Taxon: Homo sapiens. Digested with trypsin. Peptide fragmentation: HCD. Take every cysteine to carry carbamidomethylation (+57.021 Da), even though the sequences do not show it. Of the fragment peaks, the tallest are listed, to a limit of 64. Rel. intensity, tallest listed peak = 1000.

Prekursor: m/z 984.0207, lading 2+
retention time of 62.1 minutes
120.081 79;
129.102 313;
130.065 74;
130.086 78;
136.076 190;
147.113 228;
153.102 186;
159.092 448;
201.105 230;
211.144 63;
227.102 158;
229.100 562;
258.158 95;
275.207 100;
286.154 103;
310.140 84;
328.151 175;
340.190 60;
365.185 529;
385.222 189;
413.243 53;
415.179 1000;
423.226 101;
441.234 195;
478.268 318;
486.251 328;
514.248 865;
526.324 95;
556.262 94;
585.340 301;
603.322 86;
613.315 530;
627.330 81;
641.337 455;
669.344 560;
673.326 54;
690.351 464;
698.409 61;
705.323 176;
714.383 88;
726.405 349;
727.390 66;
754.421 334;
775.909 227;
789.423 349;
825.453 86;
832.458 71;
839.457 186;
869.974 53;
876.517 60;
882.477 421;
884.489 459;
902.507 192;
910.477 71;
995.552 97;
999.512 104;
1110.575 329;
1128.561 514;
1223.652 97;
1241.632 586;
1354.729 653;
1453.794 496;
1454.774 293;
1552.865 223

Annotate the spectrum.
147.113 y1 +K
275.207 y2 +K
585.340 y4 +FY
714.383 y5 +E
884.489 y7 +GI
999.512 y8 +D
1128.561 y9 +E
1241.632 y10 +L
1354.729 y11 +L
1453.794 y12 +V
1552.865 y13 +V
869.974 y14(2+) +W
229.100 b2 +PM
415.179 b3 +W
514.248 b4 +V
613.315 b5 +V
726.405 b6 +L
129.102 y1-H2O
130.086 y1-NH3
556.262 y9-NH3(2+)
669.344 y11-NH3(2+)
201.105 a2
486.251 a4
698.409 a6
258.158 int WV-CO
286.154 int WV
385.222 int WVV
120.081 imm F
136.076 imm Y
159.092 imm W

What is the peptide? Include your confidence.
PMWVVLLEDGIEFYKK (confidence 0.99)

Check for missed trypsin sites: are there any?
Missed cleavages: 1; C-terminal to K15.